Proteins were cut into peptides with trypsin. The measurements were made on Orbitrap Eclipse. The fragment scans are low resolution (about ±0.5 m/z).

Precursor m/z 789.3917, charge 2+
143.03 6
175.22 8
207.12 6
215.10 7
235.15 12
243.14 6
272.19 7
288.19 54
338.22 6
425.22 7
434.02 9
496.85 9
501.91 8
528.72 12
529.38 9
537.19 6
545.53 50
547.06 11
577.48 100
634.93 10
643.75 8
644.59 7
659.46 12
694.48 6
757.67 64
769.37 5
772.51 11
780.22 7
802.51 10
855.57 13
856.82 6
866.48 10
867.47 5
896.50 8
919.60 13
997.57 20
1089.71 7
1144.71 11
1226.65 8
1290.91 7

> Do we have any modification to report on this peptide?
Yes. What should be reported: cyclisation to pyroglutamate on the N-terminus and oxidation on M7.

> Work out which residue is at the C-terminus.
Arginine, R.

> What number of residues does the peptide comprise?
Number of residues: 13.

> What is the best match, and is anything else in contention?
* [Gln->pyro-Glu]-QVVDPHM[Oxidation]QLQDIR 99%

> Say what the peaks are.
y1: 175.22
y2: 288.19
b4: 425.22
y8++: 528.72
y9++: 577.48
y10++: 634.93
b6: 659.46
y6: 772.51
y7: 919.60

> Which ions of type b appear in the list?
b4 and b6.

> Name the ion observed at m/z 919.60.
Ion: y7. m/z: 919.60. Corresponds to the last 7 residues (MQLQDIR), charge 1+.